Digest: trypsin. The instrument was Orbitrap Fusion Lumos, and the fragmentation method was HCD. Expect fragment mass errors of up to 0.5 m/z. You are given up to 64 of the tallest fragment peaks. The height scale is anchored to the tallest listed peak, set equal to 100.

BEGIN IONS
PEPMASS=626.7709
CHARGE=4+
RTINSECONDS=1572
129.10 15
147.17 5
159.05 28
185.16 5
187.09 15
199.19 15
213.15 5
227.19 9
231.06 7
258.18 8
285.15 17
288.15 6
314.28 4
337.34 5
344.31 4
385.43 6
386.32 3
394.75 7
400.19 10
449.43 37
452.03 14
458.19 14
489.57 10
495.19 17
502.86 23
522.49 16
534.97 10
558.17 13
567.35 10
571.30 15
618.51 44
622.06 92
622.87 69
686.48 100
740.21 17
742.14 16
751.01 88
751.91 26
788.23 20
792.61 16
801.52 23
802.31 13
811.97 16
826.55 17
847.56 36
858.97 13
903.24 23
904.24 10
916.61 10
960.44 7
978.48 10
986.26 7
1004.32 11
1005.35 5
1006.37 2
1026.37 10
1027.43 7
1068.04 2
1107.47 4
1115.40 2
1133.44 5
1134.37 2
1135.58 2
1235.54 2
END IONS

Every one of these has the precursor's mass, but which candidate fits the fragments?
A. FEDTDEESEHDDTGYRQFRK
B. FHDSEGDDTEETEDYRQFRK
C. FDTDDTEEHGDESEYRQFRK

B; FHDSEGDDTEETEDYRQFRK.

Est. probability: 99%
Peak annotations: y1 147.17 | y6++ 449.43 | y8++ 571.30 | y10++ 686.48 | y10+++ 458.19 | y11++ 751.01 | y12++ 801.52 | y13++ 858.97 | y14++ 916.61 | b3 400.19 | b6++ 337.34 | b7 788.23 | b7++ 394.75 | b8 903.24 | b9 1004.32 | b9++ 502.86 | b10 1133.44 | b10++ 567.35 | y1-H2O 129.10 | b9-H2O 986.26 | b10-H2O 1115.40 | b10-H2O++ 558.17 | b2 or y2-H2O 285.15 | b8++ or y10-H2O+++ 452.03 | b8 iso1 904.24 | b9 iso1 1005.35 | b10 iso1 1134.37